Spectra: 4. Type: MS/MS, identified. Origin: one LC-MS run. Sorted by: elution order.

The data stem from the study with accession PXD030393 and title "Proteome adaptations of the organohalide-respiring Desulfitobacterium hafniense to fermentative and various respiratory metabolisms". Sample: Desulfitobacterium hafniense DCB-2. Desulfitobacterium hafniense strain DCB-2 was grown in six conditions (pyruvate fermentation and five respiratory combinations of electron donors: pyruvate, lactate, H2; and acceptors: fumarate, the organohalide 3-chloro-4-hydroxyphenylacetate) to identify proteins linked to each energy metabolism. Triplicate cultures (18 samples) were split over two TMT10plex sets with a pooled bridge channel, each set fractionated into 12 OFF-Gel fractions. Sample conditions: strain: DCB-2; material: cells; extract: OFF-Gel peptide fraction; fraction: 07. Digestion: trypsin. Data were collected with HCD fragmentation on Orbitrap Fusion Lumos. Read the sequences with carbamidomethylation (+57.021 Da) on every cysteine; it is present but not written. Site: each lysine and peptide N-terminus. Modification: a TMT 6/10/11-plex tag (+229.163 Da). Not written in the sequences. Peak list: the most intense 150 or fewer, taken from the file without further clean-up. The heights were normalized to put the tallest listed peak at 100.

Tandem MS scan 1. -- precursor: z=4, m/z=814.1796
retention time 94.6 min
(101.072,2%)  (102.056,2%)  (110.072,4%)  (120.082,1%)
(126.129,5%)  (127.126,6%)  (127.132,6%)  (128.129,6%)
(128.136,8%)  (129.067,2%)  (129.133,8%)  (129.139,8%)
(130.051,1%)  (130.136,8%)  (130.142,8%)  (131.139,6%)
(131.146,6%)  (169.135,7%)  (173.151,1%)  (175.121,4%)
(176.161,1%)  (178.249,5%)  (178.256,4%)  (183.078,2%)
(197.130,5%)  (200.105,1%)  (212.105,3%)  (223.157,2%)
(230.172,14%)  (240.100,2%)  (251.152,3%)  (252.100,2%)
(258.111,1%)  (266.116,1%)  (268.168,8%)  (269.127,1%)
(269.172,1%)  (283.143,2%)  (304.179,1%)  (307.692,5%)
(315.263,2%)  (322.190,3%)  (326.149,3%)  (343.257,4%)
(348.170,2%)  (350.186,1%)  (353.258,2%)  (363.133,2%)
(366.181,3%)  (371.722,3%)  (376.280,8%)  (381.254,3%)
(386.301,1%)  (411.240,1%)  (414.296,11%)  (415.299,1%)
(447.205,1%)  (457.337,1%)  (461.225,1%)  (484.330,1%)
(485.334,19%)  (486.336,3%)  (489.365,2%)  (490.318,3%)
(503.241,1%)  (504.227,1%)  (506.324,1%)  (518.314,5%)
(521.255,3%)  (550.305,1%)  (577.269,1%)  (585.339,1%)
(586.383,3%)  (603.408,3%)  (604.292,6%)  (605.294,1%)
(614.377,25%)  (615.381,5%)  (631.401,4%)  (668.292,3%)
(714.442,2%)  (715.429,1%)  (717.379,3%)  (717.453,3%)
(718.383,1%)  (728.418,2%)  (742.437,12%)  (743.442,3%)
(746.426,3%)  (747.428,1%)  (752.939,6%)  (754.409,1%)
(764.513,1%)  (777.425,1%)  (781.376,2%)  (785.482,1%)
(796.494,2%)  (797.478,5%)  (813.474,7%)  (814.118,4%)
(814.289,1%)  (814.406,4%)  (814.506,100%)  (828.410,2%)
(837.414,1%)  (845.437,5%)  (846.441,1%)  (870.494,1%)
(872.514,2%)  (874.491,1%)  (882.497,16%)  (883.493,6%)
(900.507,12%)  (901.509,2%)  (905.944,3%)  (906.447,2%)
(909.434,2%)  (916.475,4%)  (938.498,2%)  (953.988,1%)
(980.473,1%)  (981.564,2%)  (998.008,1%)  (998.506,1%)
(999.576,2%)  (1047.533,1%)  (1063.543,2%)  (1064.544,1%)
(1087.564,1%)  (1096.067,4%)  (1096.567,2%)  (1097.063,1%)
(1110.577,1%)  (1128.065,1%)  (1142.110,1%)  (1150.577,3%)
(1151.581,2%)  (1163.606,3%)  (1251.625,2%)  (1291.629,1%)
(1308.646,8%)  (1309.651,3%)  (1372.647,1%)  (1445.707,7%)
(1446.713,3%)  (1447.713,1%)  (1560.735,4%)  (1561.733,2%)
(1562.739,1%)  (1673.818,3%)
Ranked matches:
1. LAAEQASVPVALHLDHGTSFAQIM[Oxidation]SCVR (prob. 99%)
Modified residues: oxidation on M24; Organism: Desulfitobacterium hafniense; Measured neutral mass: 3252.689 Da
Labelled peaks: b4 at 614.38 | b3 at 485.33 | b7-H2O at 882.50 | intact tag at 230.17 | b5 at 742.44 | b7 at 900.51 | b2 at 414.30 | tag reporter at 130.14 | tag reporter at 130.14 | y12-CH4SO at 1308.65 | tag reporter at 129.13 | tag reporter at 129.14 | tag reporter at 128.14 | internal PVA at 268.17 | y13-CH4SO at 1445.71 | tag reporter at 128.13 | tag reporter at 131.14 | tag reporter at 127.13 | tag reporter at 127.13 | tag reporter at 131.15 | b7-H2O isotope at 883.49 | y5-CH4SO at 604.29 | tag reporter at 126.13 | b4 isotope at 615.38 | internal PVALH at 518.31 | y7-CH4SO at 845.44 | Imm-H at 110.07 | y14-CH4SO at 1560.74 | internal PVALHL at 631.40 | b1 at 343.26 | y20-CH4SO²⁺ at 1096.07 | y1 at 175.12 | y8-CH4SO at 916.48 | y13-CH4SO isotope at 1446.71 | y4 at 521.26 | y6-CH4SO at 717.38 | y10-CH4SO at 1150.58 | internal HLD at 366.18 | y5 at 668.29 | y12-CH4SO isotope at 1309.65 | internal PVAL at 381.25 | a4 at 586.38 | internal ALH at 322.19 | b5 isotope at 743.44 | b3 isotope at 486.34 | y15-CH4SO at 1673.82 | a1 at 315.26 | b7 isotope at 901.51 | y14-CH4SO isotope at 1561.73 | y6 at 781.38 | b8 at 999.58 | Imm-Q at 101.07 | y20-CH4SO²⁺ isotope at 1096.57 | Imm-E at 102.06 | y7 at 909.43 | y9-CH4SO at 1063.54 | a5 at 714.44 | a7 at 872.51 | b8-H2O at 981.56 | y10-CH4SO isotope at 1151.58 | y11-CH4SO at 1251.63 | y20²⁺ at 1128.07 | a2 at 386.30 | y4-H2O at 503.24 | y9-CH4SO isotope at 1064.54 | y12 at 1372.65 | b2 isotope at 415.30 | a3 at 457.34 | y7-CH4SO isotope at 846.44 | y13-CH4SO 2nd isotope at 1447.71 | y8 at 980.47 | y4-NH3 at 504.23 | y14-CH4SO 2nd isotope at 1562.74 | y6-CH4SO isotope at 718.38 | y20-CH4SO²⁺ 2nd isotope at 1097.06 | Imm-F at 120.08 | internal PVA isotope at 269.17 | y5-CH4SO isotope at 605.29

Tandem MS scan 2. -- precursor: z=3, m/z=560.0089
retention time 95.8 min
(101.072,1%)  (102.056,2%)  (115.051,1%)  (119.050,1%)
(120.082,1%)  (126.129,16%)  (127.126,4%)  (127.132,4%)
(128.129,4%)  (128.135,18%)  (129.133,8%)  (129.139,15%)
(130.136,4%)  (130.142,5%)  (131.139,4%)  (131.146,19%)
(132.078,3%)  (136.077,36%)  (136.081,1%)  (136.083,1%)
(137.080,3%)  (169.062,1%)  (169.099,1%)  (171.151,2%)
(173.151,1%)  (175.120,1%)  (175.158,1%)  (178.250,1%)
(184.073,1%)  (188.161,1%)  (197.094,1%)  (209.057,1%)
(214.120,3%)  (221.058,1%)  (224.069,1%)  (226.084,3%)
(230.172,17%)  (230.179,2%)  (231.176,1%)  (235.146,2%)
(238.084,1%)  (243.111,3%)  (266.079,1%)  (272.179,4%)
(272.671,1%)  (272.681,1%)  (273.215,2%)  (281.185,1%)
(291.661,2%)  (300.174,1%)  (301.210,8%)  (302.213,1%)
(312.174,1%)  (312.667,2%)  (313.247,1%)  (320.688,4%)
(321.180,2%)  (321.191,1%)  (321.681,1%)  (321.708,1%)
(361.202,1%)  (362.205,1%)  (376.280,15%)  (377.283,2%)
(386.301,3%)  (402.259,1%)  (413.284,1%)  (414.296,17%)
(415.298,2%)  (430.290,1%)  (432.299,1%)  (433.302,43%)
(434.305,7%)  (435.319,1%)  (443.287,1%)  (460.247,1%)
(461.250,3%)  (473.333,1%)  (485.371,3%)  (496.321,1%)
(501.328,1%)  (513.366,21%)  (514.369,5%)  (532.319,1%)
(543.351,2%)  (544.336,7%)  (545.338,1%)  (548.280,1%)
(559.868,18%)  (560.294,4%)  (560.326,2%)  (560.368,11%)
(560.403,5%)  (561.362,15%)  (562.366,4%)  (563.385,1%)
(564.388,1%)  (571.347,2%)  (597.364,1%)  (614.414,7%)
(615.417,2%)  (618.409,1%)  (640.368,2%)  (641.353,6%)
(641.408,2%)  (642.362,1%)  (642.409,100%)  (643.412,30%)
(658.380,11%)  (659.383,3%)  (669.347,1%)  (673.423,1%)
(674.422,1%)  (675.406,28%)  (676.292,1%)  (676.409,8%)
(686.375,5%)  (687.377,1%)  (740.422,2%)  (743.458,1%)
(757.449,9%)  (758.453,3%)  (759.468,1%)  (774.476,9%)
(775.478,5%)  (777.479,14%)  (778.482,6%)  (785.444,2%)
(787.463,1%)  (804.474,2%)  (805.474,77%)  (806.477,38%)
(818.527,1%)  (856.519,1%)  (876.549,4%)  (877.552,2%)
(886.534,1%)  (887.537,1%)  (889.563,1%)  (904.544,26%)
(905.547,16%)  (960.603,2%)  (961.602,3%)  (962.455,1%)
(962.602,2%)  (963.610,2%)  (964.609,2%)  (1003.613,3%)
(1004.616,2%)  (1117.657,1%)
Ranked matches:
1. ALVEYVVNQGK (prob. 99%)
Modified residues: only the fixed ones; Organism: Desulfitobacterium hafniense; Measured neutral mass: 1677.005 Da
Labelled peaks: b4 at 642.41 | b5 at 805.47 | y2 at 433.30 | b5 isotope at 806.48 | Imm-Y at 136.08 | b4 isotope at 643.41 | y4 at 675.41 | b6 at 904.54 | b3 at 513.37 | tag reporter at 131.15 | tag reporter at 128.14 | b2 at 414.30 | intact tag at 230.17 | tag reporter at 126.13 | b6 isotope at 905.55 | tag reporter at 129.14 | y1 at 376.28 | a5 at 777.48 | y4-NH3 at 658.38 | y5-NH3 at 757.45 | y5 at 774.48 | b1 at 301.21 | y4 isotope at 676.41 | tag reporter at 129.13 | y3-NH3 at 544.34 | a4 at 614.41 | y2 isotope at 434.31 | a5 isotope at 778.48 | b3 isotope at 514.37 | y5 isotope at 775.48 | tag reporter at 130.14 | tag reporter at 127.13 | a6 at 876.55 | tag reporter at 130.14 | tag reporter at 131.14 | tag reporter at 127.13 | tag reporter at 128.13 | y5-NH3 isotope at 758.45 | y4-NH3 isotope at 659.38 | a3 at 485.37 | internal NQ at 243.11 | internal VN at 214.12 | b7 at 1003.61 | Imm-Y isotope at 137.08 | a2 at 386.30 | a6 isotope at 877.55 | a1 at 273.22 | b7 isotope at 1004.62 | b2 isotope at 415.30 | y1 isotope at 377.28 | y3-H2O at 543.35 | a4 isotope at 615.42 | Imm-E at 102.06 | y3-NH3 isotope at 545.34 | intact tag isotope at 231.18 | y3-NH3²⁺ at 272.67 | b6-H2O at 886.53 | b5-H2O at 787.46 | Imm-Q at 101.07 | b6-H2O isotope at 887.54 | b1 isotope at 302.21 | y3²⁺ at 281.19 | y6-NH3 at 856.52 | b8 at 1117.66

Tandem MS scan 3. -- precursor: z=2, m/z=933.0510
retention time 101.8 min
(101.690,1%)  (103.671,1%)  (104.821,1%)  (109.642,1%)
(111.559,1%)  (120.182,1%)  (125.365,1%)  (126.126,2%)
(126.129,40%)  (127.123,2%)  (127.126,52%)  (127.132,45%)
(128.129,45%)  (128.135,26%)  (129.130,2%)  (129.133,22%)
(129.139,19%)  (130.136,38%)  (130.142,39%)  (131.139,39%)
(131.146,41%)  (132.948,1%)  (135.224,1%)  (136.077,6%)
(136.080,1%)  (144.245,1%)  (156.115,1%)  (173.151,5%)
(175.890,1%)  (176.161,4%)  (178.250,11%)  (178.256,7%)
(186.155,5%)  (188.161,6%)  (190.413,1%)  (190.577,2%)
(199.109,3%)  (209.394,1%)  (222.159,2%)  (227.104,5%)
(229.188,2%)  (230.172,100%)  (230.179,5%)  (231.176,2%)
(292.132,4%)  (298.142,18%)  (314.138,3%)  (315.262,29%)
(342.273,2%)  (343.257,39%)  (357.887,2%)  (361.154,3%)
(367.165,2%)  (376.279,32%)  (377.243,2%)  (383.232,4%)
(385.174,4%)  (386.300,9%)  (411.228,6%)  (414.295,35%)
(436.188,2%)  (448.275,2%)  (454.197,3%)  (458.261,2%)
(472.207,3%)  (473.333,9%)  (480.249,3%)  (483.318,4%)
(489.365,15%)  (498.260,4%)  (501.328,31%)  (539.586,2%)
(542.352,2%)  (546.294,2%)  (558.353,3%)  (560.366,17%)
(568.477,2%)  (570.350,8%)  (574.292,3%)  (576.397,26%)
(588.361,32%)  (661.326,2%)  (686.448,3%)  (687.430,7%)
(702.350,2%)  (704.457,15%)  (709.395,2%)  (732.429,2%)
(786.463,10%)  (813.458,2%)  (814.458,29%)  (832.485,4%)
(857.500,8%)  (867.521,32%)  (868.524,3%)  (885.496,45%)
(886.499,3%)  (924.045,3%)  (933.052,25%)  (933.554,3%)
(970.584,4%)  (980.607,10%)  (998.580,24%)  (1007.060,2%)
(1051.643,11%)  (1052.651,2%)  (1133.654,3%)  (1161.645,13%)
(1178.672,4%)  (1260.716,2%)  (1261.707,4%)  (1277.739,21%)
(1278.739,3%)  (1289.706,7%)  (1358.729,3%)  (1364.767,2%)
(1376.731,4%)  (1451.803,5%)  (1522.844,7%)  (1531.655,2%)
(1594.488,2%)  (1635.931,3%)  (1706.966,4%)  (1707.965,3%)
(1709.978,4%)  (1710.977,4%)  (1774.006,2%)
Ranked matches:
1. LASSPEAIYQSLK (prob. 99%)
Modified residues: only the fixed ones; Organism: Desulfitobacterium hafniense; Measured neutral mass: 1864.087 Da
Labelled peaks: intact tag at 230.17 | tag reporter at 127.13 | tag reporter at 128.13 | tag reporter at 127.13 | b7 at 885.50 | tag reporter at 131.15 | tag reporter at 126.13 | tag reporter at 131.14 | tag reporter at 130.14 | b1 at 343.26 | tag reporter at 130.14 | b2 at 414.30 | y1 at 376.28 | b4 at 588.36 | y5 at 867.52 | b3 at 501.33 | a1 at 315.26 | b6 at 814.46 | tag reporter at 128.14 | y3 at 576.40 | p²⁺ at 933.05 | b8 at 998.58 | tag reporter at 129.13 | y9 at 1277.74 | tag reporter at 129.14 | internal PEA at 298.14 | a4 at 560.37 | y2 at 489.37 | y4 at 704.46 | b9 at 1161.65 | y7 at 1051.64 | a6 at 786.46 | y6 at 980.61 | a2 at 386.30 | a3 at 473.33 | b4-H2O at 570.35 | a7 at 857.50 | b10 at 1289.71 | y12 at 1522.84 | y4-NH3 at 687.43 | internal PEAI at 411.23 | Imm-Y at 136.08 | y11 at 1451.80 | internal PE at 227.10 | internal YQ at 292.13 | b3-H2O at 483.32 | a8 at 970.58 | b11 at 1376.73 | internal SPEA at 385.17 | a10 at 1261.71 | p-H2O²⁺ at 924.05 | p²⁺ isotope at 933.55 | y5 isotope at 868.52 | b11-H2O at 1358.73 | internal PE-CO at 199.11 | b7 isotope at 886.50 | internal SPE at 314.14 | a9 at 1133.65 | y4-H2O at 686.45 | internal PEAIY at 574.29 | y9 isotope at 1278.74 | y10 at 1364.77 | tag reporter at 127.12 | y9-NH3 at 1260.72 | intact tag isotope at 231.18 | internal PEAIYQ at 702.35 | y7 isotope at 1052.65 | tag reporter at 126.13 | tag reporter at 129.13

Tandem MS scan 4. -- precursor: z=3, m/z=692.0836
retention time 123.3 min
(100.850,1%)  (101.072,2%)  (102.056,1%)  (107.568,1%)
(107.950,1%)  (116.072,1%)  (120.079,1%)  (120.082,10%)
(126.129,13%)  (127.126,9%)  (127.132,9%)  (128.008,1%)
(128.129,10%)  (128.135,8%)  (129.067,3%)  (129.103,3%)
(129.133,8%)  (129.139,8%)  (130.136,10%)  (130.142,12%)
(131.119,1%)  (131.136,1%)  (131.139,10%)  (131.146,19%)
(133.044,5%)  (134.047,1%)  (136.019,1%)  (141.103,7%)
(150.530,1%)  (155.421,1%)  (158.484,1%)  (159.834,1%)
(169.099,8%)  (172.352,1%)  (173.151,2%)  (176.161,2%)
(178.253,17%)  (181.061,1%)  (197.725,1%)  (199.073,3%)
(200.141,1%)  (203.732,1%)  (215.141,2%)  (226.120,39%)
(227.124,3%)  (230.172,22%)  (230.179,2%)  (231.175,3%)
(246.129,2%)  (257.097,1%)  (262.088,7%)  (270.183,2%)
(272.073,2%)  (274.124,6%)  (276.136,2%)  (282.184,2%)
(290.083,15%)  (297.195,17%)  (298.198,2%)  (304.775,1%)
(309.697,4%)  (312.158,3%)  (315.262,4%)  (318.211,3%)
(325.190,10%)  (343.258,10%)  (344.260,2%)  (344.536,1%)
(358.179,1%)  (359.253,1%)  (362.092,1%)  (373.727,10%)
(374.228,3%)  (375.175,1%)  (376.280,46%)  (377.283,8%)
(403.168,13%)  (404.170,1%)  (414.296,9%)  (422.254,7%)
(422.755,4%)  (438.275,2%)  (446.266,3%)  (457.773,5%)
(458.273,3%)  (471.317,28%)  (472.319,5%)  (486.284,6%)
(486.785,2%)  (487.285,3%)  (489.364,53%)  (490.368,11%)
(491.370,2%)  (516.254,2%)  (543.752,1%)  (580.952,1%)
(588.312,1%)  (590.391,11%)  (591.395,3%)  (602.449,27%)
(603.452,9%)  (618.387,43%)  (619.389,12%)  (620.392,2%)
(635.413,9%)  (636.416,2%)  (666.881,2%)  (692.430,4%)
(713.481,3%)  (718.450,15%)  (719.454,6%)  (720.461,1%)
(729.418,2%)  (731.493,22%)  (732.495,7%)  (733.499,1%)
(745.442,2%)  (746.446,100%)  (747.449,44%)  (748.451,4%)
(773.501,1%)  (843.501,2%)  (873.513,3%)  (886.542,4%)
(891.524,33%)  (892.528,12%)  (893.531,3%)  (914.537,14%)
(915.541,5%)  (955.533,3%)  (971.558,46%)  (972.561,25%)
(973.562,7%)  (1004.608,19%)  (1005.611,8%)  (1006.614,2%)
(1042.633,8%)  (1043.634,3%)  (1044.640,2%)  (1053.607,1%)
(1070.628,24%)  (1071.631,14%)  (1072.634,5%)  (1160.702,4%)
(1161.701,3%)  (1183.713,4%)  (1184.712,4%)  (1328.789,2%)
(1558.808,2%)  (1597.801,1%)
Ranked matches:
1. LAGFQPAGVICEILK (prob. 99%)
Modified residues: only the fixed ones; Organism: Desulfitobacterium hafniense; Measured neutral mass: 2073.229 Da
Labelled peaks: b5 at 746.45 | y2 at 489.36 | b8 at 971.56 | y1 at 376.28 | b5 isotope at 747.45 | b4 at 618.39 | internal QP at 226.12 | y5 at 891.52 | b3 at 471.32 | y3 at 602.45 | b8 isotope at 972.56 | b9 at 1070.63 | y4 at 731.49 | intact tag at 230.17 | tag reporter at 131.15 | y6 at 1004.61 | internal CE at 290.08 | a5 at 718.45 | b9 isotope at 1071.63 | b7 at 914.54 | internal ICE at 403.17 | tag reporter at 126.13 | y5 isotope at 892.53 | tag reporter at 130.14 | b4 isotope at 619.39 | y2 isotope at 490.37 | a4 at 590.39 | tag reporter at 128.13 | b1 at 343.26 | Imm-F at 120.08 | tag reporter at 131.14 | tag reporter at 130.14 | internal PAGV at 325.19 | tag reporter at 127.13 | b2 at 414.30 | y3 isotope at 603.45 | tag reporter at 127.13 | internal PA at 169.10 | tag reporter at 129.14 | tag reporter at 128.14 | tag reporter at 129.13 | y6 isotope at 1005.61 | y1 isotope at 377.28 | a9 at 1042.63 | b8 2nd isotope at 973.56 | internal CE-CO at 262.09 | y4 isotope at 732.50 | internal PA-CO at 141.10 | a5 isotope at 719.45 | internal IC at 274.12 | b7 isotope at 915.54 | b9 2nd isotope at 1072.63 | Imm-C(cam) at 133.04 | b3 isotope at 472.32 | a1 at 315.26 | y8 at 1160.70 | b10 at 1183.71 | b5 2nd isotope at 748.45 | a7 at 886.54 | b10 isotope at 1184.71 | internal QP isotope at 227.12 | y8 isotope at 1161.70 | a4 isotope at 591.40 | y5 2nd isotope at 893.53 | a9 isotope at 1043.63 | y4-H2O at 713.48 | intact tag isotope at 231.18 | internal AG at 129.07 | y5-H2O at 873.51 | y5²⁺ at 446.27 | y6 2nd isotope at 1006.61 | b4 2nd isotope at 620.39 | b6 at 843.50 | internal CE-H2O at 272.07 | a9 2nd isotope at 1044.64 | internal PAGVI at 438.28 | internal IC-CO at 246.13 | internal FQ at 276.14 | y2 2nd isotope at 491.37 | b5-NH3 at 729.42 | internal ICEI at 516.25 | b1 isotope at 344.26 | Imm-Q at 101.07 | y10 at 1328.79 | internal GVI at 270.18 | y4 2nd isotope at 733.50 | b9-NH3 at 1053.61 | a5 2nd isotope at 720.46 | Imm-E at 102.06 | internal ICE isotope at 404.17 | y1-NH3 at 359.25 | tag reporter at 131.14 | Imm-C(cam) isotope at 134.05